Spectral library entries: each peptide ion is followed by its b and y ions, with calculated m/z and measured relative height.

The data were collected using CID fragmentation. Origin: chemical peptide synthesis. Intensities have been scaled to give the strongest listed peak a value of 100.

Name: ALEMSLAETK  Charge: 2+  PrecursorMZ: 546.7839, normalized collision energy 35
185.128 / 26 <b2>
248.160 / 14 <y2>
314.171 / 19 <b3>
324.682 / 2 <y6^2+>
377.203 / 23 <y3>
445.212 / 19 <b4>
448.240 / 31 <y4>
454.723 / 20 <y8^2+>
511.265 / 8 <y9^2+>
532.244 / 9 <b5>
561.324 / 16 <y5>
645.328 / 14 <b6>
648.356 / 41 <y6>
716.365 / 20 <b7>
779.397 / 56 <y7>
845.407 / 13 <b8>
908.439 / 100 <y8>
946.455 / 6 <b9>

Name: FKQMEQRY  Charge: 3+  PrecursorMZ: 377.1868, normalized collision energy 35
182.081 / 11 <y1>
233.624 / 4 <y3^2+>
268.138 / 3 <b4^2+>
276.171 / 9 <b2>
298.145 / 3 <y4^2+>
332.660 / 41 <b5^2+>
338.182 / 22 <y2>
363.666 / 6 <y5^2+>
396.689 / 3 <b6^2+>
404.229 / 8 <b3>
427.695 / 8 <y6^2+>
466.241 / 97 <y3>
474.740 / 18 <b7^2+>
491.742 / 100 <y7^2+>
535.270 / 9 <b4>
595.283 / 26 <y4>
664.312 / 2 <b5>

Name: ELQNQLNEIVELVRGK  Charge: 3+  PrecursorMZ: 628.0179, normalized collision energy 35
243.134 / 3 <b2>
360.235 / 1 <y3>
371.193 / 1 <b3>
400.753 / 2 <y7^2+>
457.295 / 1 <y8^2+>
459.304 / 2 <y4>
521.816 / 4 <y9^2+>
572.388 / 2 <y5>
578.838 / 17 <y10^2+>
613.294 / 3 <b5>
635.380 / 53 <y11^2+>
699.409 / 29 <y12^2+>
701.430 / 2 <y6>
756.431 / 100 <y13^2+>
800.499 / 2 <y7>
820.460 / 21 <y14^2+>
868.471 / 6 <b15^2+>

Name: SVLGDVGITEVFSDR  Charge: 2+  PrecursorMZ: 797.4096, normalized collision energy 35
290.146 / 2 <y2>
300.192 / 7 <b3>
357.213 / 5 <b4>
377.178 / 17 <y3>
427.206 / 1 <y7^2+>
472.240 / 5 <b5>
524.246 / 39 <y4>
571.309 / 21 <b6>
619.307 / 2 <y11^2+>
623.315 / 18 <y5>
628.330 / 5 <b7>
647.817 / 4 <y12^2+>
704.359 / 72 <y13^2+>
741.414 / 28 <b8>
752.357 / 26 <y6>
753.894 / 20 <y14^2+>
842.462 / 6 <b9>
853.405 / 76 <y7>
966.489 / 17 <y8>
971.504 / 4 <b10>
1023.511 / 100 <y9>
1070.573 / 14 <b11>
1122.579 / 15 <y10>
1217.641 / 10 <b12>
1237.606 / 7 <y11>
1294.627 / 15 <y12>
1304.673 / 1 <b13>
1407.711 / 4 <y13>

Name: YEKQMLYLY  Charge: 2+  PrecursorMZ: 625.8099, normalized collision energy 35
182.081 / 9 <y1>
293.113 / 15 <b2>
295.165 / 48 <y2>
397.199 / 2 <b6^2+>
421.208 / 5 <b3>
458.229 / 28 <y3>
478.731 / 26 <b7^2+>
479.757 / 7 <y7^2+>
535.273 / 91 <b8^2+>
544.278 / 2 <y8^2+>
549.267 / 7 <b4>
571.313 / 12 <y4>
680.307 / 18 <b5>
702.353 / 3 <y5>
793.391 / 73 <b6>
830.412 / 6 <y6>
956.455 / 100 <b7>
958.507 / 37 <y7>
1069.539 / 53 <b8>
1087.549 / 2 <y8>

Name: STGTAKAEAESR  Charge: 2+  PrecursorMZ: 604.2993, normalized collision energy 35
175.119 / 2 <y1>
189.087 / 2 <b2>
262.151 / 56 <y2>
347.156 / 5 <b4>
373.688 / 2 <b8^2+>
391.194 / 5 <y3>
395.706 / 7 <y7^2+>
418.193 / 7 <b5>
431.225 / 6 <y8^2+>
462.231 / 28 <y4>
481.749 / 8 <y9^2+>
510.259 / 49 <y10^2+>
517.243 / 1 <b11^2+>
546.288 / 8 <b6>
560.783 / 17 <y11^2+>
591.273 / 21 <y5>
617.325 / 8 <b7>
662.310 / 100 <y6>
746.368 / 12 <b8>
790.405 / 63 <y7>
817.405 / 3 <b9>
861.442 / 29 <y8>
946.448 / 35 <b10>
962.490 / 4 <y9>
1019.512 / 12 <y10>
1033.480 / 2 <b11>

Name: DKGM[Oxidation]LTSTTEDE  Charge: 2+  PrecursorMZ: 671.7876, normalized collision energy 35
244.129 / 2 <b2>
263.087 / 34 <y2>
375.179 / 1 <b7^2+>
392.130 / 10 <y3>
448.186 / 19 <b4>
493.178 / 30 <y4>
540.747 / 5 <b10^2+>
561.270 / 65 <b5>
594.225 / 26 <y5>
598.261 / 71 <b11^2+>
614.274 / 4 <y11^2+>
662.318 / 100 <b6>
681.257 / 26 <y6>
749.350 / 30 <b7>
782.305 / 61 <y7>
850.398 / 39 <b8>
895.389 / 26 <y8>
951.445 / 32 <b9>
1042.424 / 2 <y9>
1080.488 / 69 <b10>
1099.446 / 18 <y10>
1195.515 / 23 <b11>

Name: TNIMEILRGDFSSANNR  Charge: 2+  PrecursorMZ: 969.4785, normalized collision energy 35
329.182 / 2 <b3>
403.205 / 2 <y3>
460.222 / 1 <b4>
474.242 / 3 <y4>
561.274 / 4 <y5>
562.266 / 2 <y10^2+>
572.295 / 4 <b10^2+>
589.265 / 4 <b5>
618.808 / 1 <y11^2+>
648.306 / 6 <y6>
675.350 / 10 <y12^2+>
689.345 / 1 <b12^2+>
702.349 / 4 <b6>
739.871 / 3 <y13^2+>
795.374 / 100 <y7>
805.391 / 5 <y14^2+>
815.433 / 3 <b7>
825.401 / 4 <b15^2+>
861.933 / 6 <y15^2+>
910.401 / 8 <y8>
918.955 / 3 <y16^2+>
1028.556 / 3 <b9>
1143.583 / 86 <b10>
1290.651 / 7 <b11>
1349.692 / 1 <y12>
1377.683 / 3 <b12>
1464.715 / 2 <b13>
1535.752 / 2 <b14>
1649.795 / 3 <b15>
1763.838 / 3 <b16>

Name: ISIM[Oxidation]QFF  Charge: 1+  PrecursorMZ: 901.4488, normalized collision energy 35
313.155 / 2 <y2>
441.213 / 11 <y3>
461.243 / 20 <b4>
588.249 / 46 <y4>
589.301 / 25 <b5>
701.333 / 29 <y5>
736.370 / 100 <b6>
788.365 / 4 <y6>

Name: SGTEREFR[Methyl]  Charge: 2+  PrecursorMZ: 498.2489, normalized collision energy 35
189.135 / 32 <y1>
246.108 / 8 <b3>
311.177 / 94 <y4^2+>
330.651 / 1 <b6^2+>
336.203 / 100 <y2>
375.151 / 8 <b4>
404.185 / 3 <b7^2+>
426.222 / 11 <y6^2+>
454.733 / 9 <y7^2+>
465.246 / 52 <y3>
531.252 / 14 <b5>
621.347 / 4 <y4>
660.295 / 71 <b6>
750.389 / 3 <y5>
807.363 / 55 <b7>

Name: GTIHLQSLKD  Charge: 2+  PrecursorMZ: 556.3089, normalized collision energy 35
262.140 / 28 <y2>
375.224 / 7 <y3>
409.219 / 21 <b4>
420.732 / 49 <y7^2+>
462.256 / 26 <y4>
477.274 / 32 <y8^2+>
489.790 / 21 <b9^2+>
522.303 / 26 <b5>
527.798 / 7 <y9^2+>
590.314 / 18 <y5>
650.362 / 26 <b6>
703.398 / 40 <y6>
737.394 / 14 <b7>
840.457 / 33 <y7>
850.478 / 100 <b8>
953.541 / 4 <y8>

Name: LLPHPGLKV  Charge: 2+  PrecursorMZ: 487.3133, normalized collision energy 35
227.175 / 12 <b2>
246.181 / 2 <y2>
374.229 / 100 <y7^2+>
428.774 / 4 <b8^2+>
430.771 / 3 <y8^2+>
461.287 / 3 <b4>
513.340 / 11 <y5>
650.398 / 1 <y6>
728.445 / 3 <b7>
747.451 / 45 <y7>

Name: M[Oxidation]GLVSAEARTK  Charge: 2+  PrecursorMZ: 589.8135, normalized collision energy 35
205.064 / 14 <b2>
318.148 / 54 <b3>
404.262 / 4 <y3>
417.217 / 14 <b4>
431.243 / 7 <y8^2+>
466.237 / 4 <b9^2+>
475.299 / 29 <y4>
487.785 / 11 <y9^2+>
504.249 / 4 <b5>
604.341 / 18 <y5>
675.378 / 25 <y6>
704.328 / 4 <b7>
762.410 / 100 <y7>
861.479 / 64 <y8>
931.467 / 4 <b9>
1031.584 / 4 <y10>
1032.514 / 4 <b10>

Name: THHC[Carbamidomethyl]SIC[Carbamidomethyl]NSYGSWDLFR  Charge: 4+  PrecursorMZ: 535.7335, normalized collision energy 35
175.119 / 3 <y1>
218.139 / 5 <y3^2+>
239.114 / 2 <b2>
246.111 / 1 <b6^3+>
275.653 / 6 <y4^2+>
312.121 / 4 <b5^2+>
322.187 / 40 <y2>
366.480 / 26 <b9^3+>
368.692 / 35 <y5^2+>
376.173 / 3 <b3>
412.208 / 33 <y6^2+>
420.834 / 14 <b10^3+>
435.271 / 49 <y3>
439.841 / 20 <b11^3+>
440.719 / 31 <y7^2+>
448.679 / 8 <b7^2+>
468.852 / 16 <b12^3+>
505.700 / 9 <b8^2+>
522.251 / 28 <y8^2+>
549.216 / 63 <b9^2+>
550.298 / 100 <y4>
565.767 / 2 <y9^2+>
569.221 / 32 <b14^3+>
623.235 / 8 <b5>
630.748 / 27 <b10^2+>
634.607 / 5 <y15^3+>
655.938 / 7 <b16^3+>
659.259 / 49 <b11^2+>
680.293 / 6 <y16^3+>
702.775 / 87 <b12^2+>
736.378 / 29 <y5>
759.346 / 2 <y12^2+>
795.814 / 13 <b13^2+>
823.410 / 5 <y6>
853.328 / 22 <b14^2+>
880.431 / 24 <y7>
882.877 / 4 <y14^2+>
909.870 / 3 <b15^2+>
1043.495 / 2 <y8>